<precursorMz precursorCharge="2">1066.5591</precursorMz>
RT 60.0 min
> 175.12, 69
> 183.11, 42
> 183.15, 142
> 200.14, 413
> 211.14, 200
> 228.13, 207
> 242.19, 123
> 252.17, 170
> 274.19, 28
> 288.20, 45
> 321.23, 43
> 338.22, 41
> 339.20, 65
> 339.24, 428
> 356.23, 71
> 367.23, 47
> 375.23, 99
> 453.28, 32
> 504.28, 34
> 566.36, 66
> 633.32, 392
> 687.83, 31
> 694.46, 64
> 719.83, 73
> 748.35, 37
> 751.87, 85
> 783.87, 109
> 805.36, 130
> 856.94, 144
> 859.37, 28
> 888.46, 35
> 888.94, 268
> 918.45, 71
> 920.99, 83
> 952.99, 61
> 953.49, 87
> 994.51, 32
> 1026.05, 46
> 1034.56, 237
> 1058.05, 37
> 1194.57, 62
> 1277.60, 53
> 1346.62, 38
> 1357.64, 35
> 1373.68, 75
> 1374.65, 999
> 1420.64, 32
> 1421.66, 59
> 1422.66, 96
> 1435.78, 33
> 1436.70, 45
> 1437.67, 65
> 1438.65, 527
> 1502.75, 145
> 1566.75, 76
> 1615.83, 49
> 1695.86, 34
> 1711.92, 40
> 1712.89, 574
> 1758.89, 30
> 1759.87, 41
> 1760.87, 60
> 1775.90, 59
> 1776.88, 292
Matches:
- NLKPIKPM(ox)Q(deam)FLGDEETVR 95%
Elemental formula: C94H154N24O30S; Intensity explained: 84%; Bonds covered: 14 of 17; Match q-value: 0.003; Source protein: Phosphoglycerate mutase 1 (PGAM1, P18669); Neutral mass: 2131.104 Da; Residues the ladder does not order: N1-L2, P7-M8, Q9-F10
Ion assignments:
  175.12 y1
  274.19 y2
  375.23 y3
  504.28 y4
  633.32 y5
  748.35 y6
  805.36 y7
  918.45 y8
  1194.57 y10
  1438.65 y12
  719.83 y12 2+
  1566.75 y13
  783.87 y13 2+
  1776.88 y15
  888.94 y15 2+
  952.99 y16 2+
  228.13 b2
  356.23 b3
  453.28 b4
  566.36 b5
  694.46 b6
  1277.60 y11-CH4SO
  1374.65 y12-CH4SO
  1420.64 y12-H2O
  687.83 y12-CH4SO 2+
  1502.75 y13-CH4SO
  751.87 y13-CH4SO 2+
  1615.83 y14-CH4SO
  1712.89 y15-CH4SO
  856.94 y15-CH4SO 2+
  920.99 y16-CH4SO 2+
  338.22 b3-H2O
  339.20 b3-NH3
  200.14 a2
  1034.56 prec-CH4SO 2+
  183.15 PI-CO internal
  211.14 PI internal
  242.19 LK internal
  339.24 LKP internal
  953.49 y16 2+ isotope

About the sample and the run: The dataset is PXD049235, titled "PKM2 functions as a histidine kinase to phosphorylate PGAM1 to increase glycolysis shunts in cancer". Species sampled: Homo sapiens. Sample conditions: strain: A549; material: cells; extract: PGAM1 immunoprecipitate, in-gel digest. The protease used was trypsin. The measurements used Q Exactive HF as the mass spectrometer and HCD for fragmentation.